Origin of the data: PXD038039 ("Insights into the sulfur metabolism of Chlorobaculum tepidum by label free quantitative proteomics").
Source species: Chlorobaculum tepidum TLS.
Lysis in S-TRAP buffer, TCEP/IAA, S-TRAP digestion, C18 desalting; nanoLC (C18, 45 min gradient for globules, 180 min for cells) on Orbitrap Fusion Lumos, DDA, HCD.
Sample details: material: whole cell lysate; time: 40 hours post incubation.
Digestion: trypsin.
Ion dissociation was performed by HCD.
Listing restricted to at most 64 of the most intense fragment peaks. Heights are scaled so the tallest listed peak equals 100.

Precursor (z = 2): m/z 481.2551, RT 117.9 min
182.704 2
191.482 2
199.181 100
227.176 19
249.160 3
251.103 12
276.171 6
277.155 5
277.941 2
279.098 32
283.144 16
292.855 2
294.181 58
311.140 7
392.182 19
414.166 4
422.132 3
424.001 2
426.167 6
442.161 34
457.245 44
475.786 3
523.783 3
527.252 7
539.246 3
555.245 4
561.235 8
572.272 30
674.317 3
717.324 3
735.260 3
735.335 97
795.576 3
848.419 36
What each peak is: y2+ = 294.181; y3+ = 457.245; y4+ = 572.272; y5+ = 735.335; y6+ = 848.419; b2+ = 227.176; y2-H2O+ = 276.171; y2-NH3+ = 277.155; y4-NH3+ = 555.245; y5-H2O+ = 717.324; a2+ = 199.181; int. YD-CO = 251.103; int. YD = 279.098; int. YF-CO = 283.144; int. YF = 311.140; int. LYD = 392.182; int. DYF = 426.167; int. YDY = 442.161
Candidate: LLYDYFK
Probability correct: 0.99
Lower-ranked matches: nothing close
PTMs: none; Formula: C49H68N8O12; Matched intensity: 91%; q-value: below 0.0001; From protein: Glutamate synthase [NADPH] large chain (gltB, Q8KFC6); Protein positions: 520-526; Species: Chlorobaculum tepidum; Observed mass: 960.496 Da; Order not fixed by the main ion series: F6-K7